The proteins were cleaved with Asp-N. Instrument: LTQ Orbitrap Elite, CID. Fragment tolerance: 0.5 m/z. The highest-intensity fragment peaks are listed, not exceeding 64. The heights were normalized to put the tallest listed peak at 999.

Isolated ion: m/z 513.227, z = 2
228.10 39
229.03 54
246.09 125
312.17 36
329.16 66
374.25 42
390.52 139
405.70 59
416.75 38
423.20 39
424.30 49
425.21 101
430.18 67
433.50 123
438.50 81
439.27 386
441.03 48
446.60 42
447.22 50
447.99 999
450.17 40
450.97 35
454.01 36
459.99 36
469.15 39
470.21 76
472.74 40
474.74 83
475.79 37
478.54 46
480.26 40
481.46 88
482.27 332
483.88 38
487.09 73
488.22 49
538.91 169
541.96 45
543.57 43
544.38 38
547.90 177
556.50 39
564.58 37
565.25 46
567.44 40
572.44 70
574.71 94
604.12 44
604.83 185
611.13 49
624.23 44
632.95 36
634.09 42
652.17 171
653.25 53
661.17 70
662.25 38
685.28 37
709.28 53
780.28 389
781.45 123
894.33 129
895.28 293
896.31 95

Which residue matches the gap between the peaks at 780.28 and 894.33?
The interval measures 114.05 and matches asparagine (N), residue mass 114.04.

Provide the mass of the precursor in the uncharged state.
1024.439 Da, which is the difference m/z − 1.00728 multiplied by 2.

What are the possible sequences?
DGRYC(+57.02)GANL (prob. 99%)

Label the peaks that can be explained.
y2-H2O = 228.10, y2 = 246.09, b3-NH3 = 312.17, b3 = 329.16, y4 = 374.25, b8(2+) = 447.99, b5 = 652.17, b5 M+1 = 653.25, b6 = 709.28, b7 = 780.28, b7 M+1 = 781.45, b8 = 894.33